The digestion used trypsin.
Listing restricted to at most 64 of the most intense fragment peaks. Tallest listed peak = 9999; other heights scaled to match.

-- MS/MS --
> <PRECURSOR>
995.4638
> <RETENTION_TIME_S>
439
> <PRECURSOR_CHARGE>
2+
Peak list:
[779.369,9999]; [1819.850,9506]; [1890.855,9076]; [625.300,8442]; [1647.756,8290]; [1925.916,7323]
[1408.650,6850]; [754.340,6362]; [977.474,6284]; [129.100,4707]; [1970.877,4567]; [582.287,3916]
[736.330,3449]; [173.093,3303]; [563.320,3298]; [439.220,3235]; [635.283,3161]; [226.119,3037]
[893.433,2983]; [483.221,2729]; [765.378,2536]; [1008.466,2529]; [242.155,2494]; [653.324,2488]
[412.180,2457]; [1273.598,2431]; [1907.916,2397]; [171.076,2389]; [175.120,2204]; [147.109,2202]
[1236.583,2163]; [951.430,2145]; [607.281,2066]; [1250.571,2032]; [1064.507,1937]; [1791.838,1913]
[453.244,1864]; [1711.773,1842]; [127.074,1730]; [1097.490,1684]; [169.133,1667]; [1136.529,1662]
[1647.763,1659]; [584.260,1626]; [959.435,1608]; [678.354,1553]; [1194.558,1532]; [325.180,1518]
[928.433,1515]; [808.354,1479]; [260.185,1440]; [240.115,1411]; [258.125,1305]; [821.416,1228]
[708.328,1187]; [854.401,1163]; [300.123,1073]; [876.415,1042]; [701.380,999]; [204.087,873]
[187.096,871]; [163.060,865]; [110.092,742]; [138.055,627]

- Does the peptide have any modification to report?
  Yes, oxidation on M16.

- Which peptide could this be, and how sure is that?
  VPQQEASNQDQSDGVM(+15.99)IK
Confidence: 99%

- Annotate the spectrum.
  y17 at 1890.855 | y15-H2O at 1647.756 | y13 at 1408.650 | b5 at 582.287 | y5 at 563.320 | y8 at 893.433 | int PQQE at 483.221 | y7 at 765.378 | y9 at 1008.466 | b6 at 653.324 | y12-CH4SO at 1273.598 | y11 at 1250.571 | b4 at 453.244 | b10 at 1097.490 | a2 at 169.133 | y10 at 1136.529 | y6 at 678.354 | b8 at 854.401 | y8-NH3 at 876.415 | y7-CH4SO at 701.380